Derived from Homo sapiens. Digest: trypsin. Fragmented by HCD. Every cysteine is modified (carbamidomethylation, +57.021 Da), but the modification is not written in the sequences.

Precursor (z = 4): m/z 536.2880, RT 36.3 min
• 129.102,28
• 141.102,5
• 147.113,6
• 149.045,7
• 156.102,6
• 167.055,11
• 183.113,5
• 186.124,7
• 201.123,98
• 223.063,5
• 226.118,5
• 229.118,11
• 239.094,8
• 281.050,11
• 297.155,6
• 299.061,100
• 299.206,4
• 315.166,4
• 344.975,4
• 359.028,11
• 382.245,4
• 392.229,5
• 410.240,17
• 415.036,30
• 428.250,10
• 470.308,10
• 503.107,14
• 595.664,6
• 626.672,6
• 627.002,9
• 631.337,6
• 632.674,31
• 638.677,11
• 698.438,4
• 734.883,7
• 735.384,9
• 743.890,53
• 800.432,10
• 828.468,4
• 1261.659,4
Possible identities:
1) DIEGKLPQTEQELKEKEK - probable, 90%
Chemical formula: C92H156N24O34
Theoretical neutral mass: 2141.1216 Da
Backbone bonds with an ion: 6 of 17
Observed mass: 2141.123 Da
Order not shown by the fragments: D1-I2, G4-K5, P7-Q8, T9-E17
Marked peaks: 129.102 -> y1-H2O, 147.113 -> y1, 201.123 -> a2, 229.118 -> b2, 297.155 -> int EGK-H2O, 299.206 -> int GKL, 315.166 -> int EGK, 428.250 -> int IEGK, 595.664 -> y15^3, 631.337 -> y10^2, 638.677 -> y16^3, 734.883 -> y12-H2O^2, 735.384 -> y12-NH3^2, 743.890 -> y12^2, 800.432 -> y13^2, 1261.659 -> y10